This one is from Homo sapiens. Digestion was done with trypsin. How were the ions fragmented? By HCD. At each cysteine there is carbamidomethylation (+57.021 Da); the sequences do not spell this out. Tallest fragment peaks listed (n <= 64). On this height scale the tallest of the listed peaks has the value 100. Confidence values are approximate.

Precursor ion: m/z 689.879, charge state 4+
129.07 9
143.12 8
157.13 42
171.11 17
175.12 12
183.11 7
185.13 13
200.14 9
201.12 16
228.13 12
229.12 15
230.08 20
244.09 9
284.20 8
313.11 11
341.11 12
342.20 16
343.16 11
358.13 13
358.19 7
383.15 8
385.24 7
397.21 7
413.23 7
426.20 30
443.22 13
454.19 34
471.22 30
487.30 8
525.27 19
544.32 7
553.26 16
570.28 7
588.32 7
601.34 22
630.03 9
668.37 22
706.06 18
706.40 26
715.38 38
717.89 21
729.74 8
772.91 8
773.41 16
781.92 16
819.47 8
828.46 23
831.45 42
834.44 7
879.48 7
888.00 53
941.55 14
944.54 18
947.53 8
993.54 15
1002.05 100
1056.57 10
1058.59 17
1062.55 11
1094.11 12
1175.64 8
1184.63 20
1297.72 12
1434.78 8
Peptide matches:
1) GADNLVAIN[Deamidated]LIVQHIQDILNGGPSKR - 0.99
Mods: deamidation on N9
Chemical formula: C120H202N36O38
Calculated monoisotopic mass: 2755.4981 Da
Protein match: Uridine-cytidine kinase 2 (UCK2, Q9BZX2)
Order not fixed by the main ion series: G1-A2, P23-K25
Ion assignments: 1002.05 = y(18)++ | 888.00 = y(16)++ | 157.13 = int AI-CO | 831.45 = y(15)++ | 715.38 = y(7) | 454.19 = b(5)-NH3 | 471.22 = b(5) | 706.40 = y(19)+++ M+1 | 828.46 = y(8) | 601.34 = y(6) | 668.37 = y(18)+++ | 717.89 = y(13)++ | 1184.63 = y(11) | 230.08 = int DN | 944.54 = y(17)++ | 706.06 = y(19)+++ | 171.11 = int VA | 1058.59 = y(19)++ | 553.26 = b(6)-NH3 | 781.92 = y(14)++ | 201.12 = int IN[Deamidated]-CO | 342.20 = int IN[Deamidated]L | 773.41 = y(14)-NH3++ | 993.54 = y(18)-NH3++ | 229.12 = int IN[Deamidated] | 941.55 = y(9) | 443.22 = a(5) | 358.13 = b(4) | 185.13 = int AI | 175.12 = y(1) | 1094.11 = y(20)++ | 341.11 = b(4)-NH3 | 1297.72 = y(12) | 228.13 = int NL | 343.16 = int DNL | 1056.57 = y(10) | 244.09 = b(3) | 630.03 = y(17)+++ | 129.07 = b(2) | 200.14 = int NL-CO | 143.12 = int VA-CO | 284.20 = int LVA | 729.74 = y(20)+++ | 772.91 = y(14)-H2O++ | 1434.78 = y(13) | 487.30 = y(4) | 544.32 = y(5) | 879.48 = y(16)-NH3++ | 358.19 = y(7)++ | 570.28 = b(6)